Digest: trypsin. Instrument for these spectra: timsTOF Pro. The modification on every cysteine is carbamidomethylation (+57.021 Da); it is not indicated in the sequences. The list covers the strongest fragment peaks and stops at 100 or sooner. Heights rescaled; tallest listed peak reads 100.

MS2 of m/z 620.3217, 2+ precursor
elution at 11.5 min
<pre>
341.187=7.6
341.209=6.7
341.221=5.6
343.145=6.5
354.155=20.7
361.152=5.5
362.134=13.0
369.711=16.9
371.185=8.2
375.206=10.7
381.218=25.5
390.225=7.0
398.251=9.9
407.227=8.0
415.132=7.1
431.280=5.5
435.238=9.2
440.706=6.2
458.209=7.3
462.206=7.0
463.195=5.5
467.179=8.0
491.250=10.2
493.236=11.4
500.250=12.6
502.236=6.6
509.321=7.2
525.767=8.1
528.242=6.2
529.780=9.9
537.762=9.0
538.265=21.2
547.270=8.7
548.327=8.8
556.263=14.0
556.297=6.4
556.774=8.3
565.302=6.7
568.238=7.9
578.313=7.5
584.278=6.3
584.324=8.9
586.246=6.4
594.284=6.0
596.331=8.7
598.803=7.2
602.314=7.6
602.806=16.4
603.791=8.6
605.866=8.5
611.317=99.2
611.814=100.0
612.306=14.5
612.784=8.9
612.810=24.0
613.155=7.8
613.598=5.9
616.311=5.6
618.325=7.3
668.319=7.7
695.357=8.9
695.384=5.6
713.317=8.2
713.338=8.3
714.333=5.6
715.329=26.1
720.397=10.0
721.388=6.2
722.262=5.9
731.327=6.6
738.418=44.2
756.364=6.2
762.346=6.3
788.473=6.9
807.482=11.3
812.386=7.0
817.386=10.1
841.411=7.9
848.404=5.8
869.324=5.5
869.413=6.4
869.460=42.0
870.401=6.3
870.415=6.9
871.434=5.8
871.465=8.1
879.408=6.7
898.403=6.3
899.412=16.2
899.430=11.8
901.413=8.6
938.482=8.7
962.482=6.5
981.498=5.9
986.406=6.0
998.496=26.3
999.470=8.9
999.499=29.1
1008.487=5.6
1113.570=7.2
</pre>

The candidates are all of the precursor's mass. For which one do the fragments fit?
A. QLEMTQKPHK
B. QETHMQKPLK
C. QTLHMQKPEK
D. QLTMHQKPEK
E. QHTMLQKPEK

QLEMTQKPHK (A). Matched b and y ions stand at 11 for A, 2 for B, 2 for C, 3 for D and 2 for E.

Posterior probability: 99%
Peak annotations: internal MTQ at 361.152, internal EMT at 362.134, y6^2+ at 369.711, b3 at 371.185, y3 at 381.218, y7^2+ at 435.238, y8-NH3^2+ at 491.250, b4 at 502.236, y4 at 509.321, b9-H2O^2+ at 538.265, b9^2+ at 547.270, y9^2+ at 556.297, b5-NH3 at 586.246, p-H2O^2+ at 611.317, p-NH3^2+ at 611.814, b6-H2O at 713.338, y6-H2O at 720.397, y6-NH3 at 721.388, b6 at 731.327, y6 at 738.418, b7-H2O at 841.411, y7 at 869.460, b8-H2O at 938.482, y8-NH3 at 981.498, y8 at 998.496, y8 13C at 999.499